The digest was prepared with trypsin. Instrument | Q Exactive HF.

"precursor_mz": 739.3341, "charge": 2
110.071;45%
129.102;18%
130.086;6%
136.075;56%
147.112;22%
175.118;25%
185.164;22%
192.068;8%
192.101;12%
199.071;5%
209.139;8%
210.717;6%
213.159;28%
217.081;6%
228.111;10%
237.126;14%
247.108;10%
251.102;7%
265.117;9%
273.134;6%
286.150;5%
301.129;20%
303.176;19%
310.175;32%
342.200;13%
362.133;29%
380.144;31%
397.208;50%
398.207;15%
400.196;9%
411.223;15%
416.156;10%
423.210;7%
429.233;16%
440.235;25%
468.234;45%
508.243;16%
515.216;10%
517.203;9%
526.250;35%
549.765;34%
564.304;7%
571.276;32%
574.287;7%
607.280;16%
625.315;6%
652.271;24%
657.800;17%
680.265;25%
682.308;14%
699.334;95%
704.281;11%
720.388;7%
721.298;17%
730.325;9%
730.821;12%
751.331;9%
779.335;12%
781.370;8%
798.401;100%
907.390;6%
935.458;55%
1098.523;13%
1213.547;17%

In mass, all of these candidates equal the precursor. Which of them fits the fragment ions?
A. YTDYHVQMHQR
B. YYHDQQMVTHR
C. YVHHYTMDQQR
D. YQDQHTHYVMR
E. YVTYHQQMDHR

Pick A, YTDYHVQMHQR. Matches (b and y ions) = 19 for A, 3 for B, 5 for C, 3 for D and 3 for E.

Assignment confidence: firm
Peak labels:
798.401: y6
699.334: y5
136.075: imm Y
935.458: y7
468.234: y7^2
110.071: imm H
549.765: y8^2
571.276: y4
380.144: b3
362.133: b3-H2O
175.118: y1
680.265: b5
440.235: y3
652.271: b10^2
301.129: int. YH
303.176: y2
1213.547: y9
657.800: y10^2
607.280: y9^2
237.126: a2
682.308: y5-NH3
1098.523: y8
730.821: p-NH3^2
779.335: b6
247.108: b2-H2O
416.156: int. DYH
400.196: int. YHV
730.325: p-H2O^2
265.117: b2
517.203: int. TDYH
781.370: y6-NH3
423.210: y3-NH3
273.134: int. YH-CO
217.081: int. TD
907.390: b7
286.150: y2-NH3
199.071: int. TD-H2O